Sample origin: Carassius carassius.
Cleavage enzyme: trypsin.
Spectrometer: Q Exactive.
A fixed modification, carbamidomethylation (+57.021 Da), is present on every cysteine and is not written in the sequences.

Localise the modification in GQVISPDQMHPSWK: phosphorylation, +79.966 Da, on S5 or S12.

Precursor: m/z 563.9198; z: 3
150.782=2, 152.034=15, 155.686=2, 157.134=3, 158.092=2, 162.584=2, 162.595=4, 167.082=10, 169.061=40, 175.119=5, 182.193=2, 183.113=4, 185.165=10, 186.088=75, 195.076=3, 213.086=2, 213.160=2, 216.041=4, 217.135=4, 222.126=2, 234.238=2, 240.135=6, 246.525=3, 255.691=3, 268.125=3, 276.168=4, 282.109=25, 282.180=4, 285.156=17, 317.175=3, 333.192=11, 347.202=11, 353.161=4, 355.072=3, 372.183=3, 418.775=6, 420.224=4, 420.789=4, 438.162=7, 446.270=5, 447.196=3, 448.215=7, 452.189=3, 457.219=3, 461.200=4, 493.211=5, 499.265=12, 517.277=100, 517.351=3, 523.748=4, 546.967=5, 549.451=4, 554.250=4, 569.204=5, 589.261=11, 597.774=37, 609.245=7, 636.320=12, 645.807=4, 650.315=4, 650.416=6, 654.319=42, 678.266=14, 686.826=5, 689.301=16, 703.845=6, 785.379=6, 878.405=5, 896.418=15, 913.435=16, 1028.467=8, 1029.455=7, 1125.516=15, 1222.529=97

S5, not S12, is consistent with y4 at 517.277, y7 at 913.435 and y9 at 1125.516. The modification is placed on S5, which gives GQVIS(ph)PDQMHPSWK.

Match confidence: confident, 99%
Explained peaks: 158.092 a2; 169.061 b2-NH3; 185.165 int. VI-CO; 186.088 b2; 213.086 int. PD; 213.160 int. VI; 285.156 b3; 333.192 y2; 420.224 y3; 448.215 y7-H2O(2+); 457.219 y7(2+); 499.265 y4-H2O; 517.277 y4; 554.250 y9-H2O(2+); 597.774 y10-H3PO4(2+); 609.245 int. PDQMH; 636.320 y5-H2O; 654.319 y11-H3PO4(2+); 703.845 y12-H3PO4(2+); 785.379 y6; 913.435 y7; 1028.467 y8; 1125.516 y9